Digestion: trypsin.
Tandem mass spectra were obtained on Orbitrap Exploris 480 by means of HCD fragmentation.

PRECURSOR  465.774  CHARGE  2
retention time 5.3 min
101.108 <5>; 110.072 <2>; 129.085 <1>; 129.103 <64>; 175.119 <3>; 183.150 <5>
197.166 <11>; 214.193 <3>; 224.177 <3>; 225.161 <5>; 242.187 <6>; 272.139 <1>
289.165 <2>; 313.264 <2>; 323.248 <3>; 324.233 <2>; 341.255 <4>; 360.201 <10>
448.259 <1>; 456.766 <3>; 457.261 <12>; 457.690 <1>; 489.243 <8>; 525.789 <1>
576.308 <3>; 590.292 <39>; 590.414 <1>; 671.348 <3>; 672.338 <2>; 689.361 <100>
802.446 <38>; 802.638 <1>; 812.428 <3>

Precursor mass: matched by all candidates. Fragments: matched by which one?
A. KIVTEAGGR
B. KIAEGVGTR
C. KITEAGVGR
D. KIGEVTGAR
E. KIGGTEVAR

Best fit: A
Counting the matched b and y ions gives 9 for A, 4 for B, 4 for C, 4 for D and 4 for E.

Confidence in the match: very strong
Peak assignments: y(7) = 689.361 | y(6) = 590.292 | y(8) = 802.446 | precursor-17^2+ = 457.261 | y(4) = 360.201 | y(5) = 489.243 | b(2) = 242.187 | a(1) = 101.108 | b(2)-17 = 225.161 | b(3) = 341.255 | y(1) = 175.119 | b(2)-18 = 224.177 | precursor-18^2+ = 456.766 | b(3)-18 = 323.248 | a(2) = 214.193 | y(7)-18 = 671.348 | a(3) = 313.264 | y(3) = 289.165 | y(7)-17 = 672.338 | b(3)-17 = 324.233 | y(3)-17 = 272.139